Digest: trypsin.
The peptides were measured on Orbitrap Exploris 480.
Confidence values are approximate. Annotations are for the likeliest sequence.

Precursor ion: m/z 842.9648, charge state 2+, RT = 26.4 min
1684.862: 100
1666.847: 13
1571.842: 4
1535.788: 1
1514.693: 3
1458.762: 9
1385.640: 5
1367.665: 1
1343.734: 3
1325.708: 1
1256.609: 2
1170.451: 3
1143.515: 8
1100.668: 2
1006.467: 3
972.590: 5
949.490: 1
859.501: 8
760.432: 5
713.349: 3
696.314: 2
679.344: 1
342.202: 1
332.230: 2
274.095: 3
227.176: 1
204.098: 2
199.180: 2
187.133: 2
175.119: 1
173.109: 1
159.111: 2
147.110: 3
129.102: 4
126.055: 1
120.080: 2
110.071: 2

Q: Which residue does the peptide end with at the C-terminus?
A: Lysine, symbol K.

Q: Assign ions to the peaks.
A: 129.102 = y_1-H2O | 147.110 = y_1 | 199.180 = a_2 | 227.176 = b_2 | 332.230 = y_3 | 342.202 = b_3 | 696.314 = b_6-NH3 | 713.349 = b_6 | 760.432 = y_7 | 859.501 = y_8 | 972.590 = y_9 | 1325.708 = y_12-H2O | 1343.734 = y_12 | 1458.762 = y_13 | 1571.842 = y_14

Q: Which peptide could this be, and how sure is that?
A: ILDENQIVNSNIGKK (0.99)

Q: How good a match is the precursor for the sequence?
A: The computed m/z is 842.9651; the error is therefore -0.3 ppm.

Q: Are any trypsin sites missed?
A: n = 1; after K14.

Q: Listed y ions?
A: y1, y3, y7, y8, y9, y12, y13 and y14.